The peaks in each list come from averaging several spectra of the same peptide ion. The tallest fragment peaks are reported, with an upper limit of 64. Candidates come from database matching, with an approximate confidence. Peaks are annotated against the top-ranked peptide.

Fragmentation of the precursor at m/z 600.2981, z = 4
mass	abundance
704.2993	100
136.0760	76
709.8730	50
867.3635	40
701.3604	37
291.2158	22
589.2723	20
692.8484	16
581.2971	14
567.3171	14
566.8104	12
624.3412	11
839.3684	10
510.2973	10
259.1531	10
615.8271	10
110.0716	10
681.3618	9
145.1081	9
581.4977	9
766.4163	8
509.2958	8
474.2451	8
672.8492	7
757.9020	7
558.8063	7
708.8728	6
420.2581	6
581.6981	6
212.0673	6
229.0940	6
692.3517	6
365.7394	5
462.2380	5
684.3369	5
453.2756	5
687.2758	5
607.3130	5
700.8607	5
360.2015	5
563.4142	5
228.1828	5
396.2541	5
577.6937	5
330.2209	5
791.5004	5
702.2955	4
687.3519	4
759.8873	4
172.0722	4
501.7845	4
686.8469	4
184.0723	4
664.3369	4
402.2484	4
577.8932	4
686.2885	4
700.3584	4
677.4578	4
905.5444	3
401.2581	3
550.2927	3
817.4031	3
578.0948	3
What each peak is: 136.08 (imm(Y)); 145.11 (intact tag); 172.07 (internal GN); 229.09 (internal NN); 259.15 (b1); 291.22 (y1); 360.20 (b2); 396.25 (y4++); 453.28 (y5++); 474.25 (b3); 501.78 (y6-NH3++); 510.30 (y6++); 558.81 (y7-NH3++); 563.41 (y2); 567.32 (y7++); 589.27 (b4); 615.83 (y8-NH3++); 624.34 (y8++); 672.85 (y9-NH3++); 677.46 (y3); 681.36 (y9++); 686.29 (b5-H2O); 687.28 (b5-NH3); 701.36 (y10-NH3++); 704.30 (b5); 709.87 (y10++); 757.90 (y11-NH3++); 766.42 (y11++); 791.50 (y4); 839.37 (a6); 867.36 (b6); 905.54 (y5)
Assignment: [iTRAQ4plex]-NTNDDYIGNNNNNNNK[iTRAQ4plex]K[iTRAQ4plex]
Confidence: secure, 99%
PTMs: an iTRAQ 4-plex tag on the N-terminus, an iTRAQ 4-plex tag on K16 and an iTRAQ 4-plex tag on K17; Formula: C89[13C]9H156N31[15N]3O36; Intensity explained: 73%

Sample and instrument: This sample is of Plasmodium falciparum origin. The peptide ions were fragmented by HCD.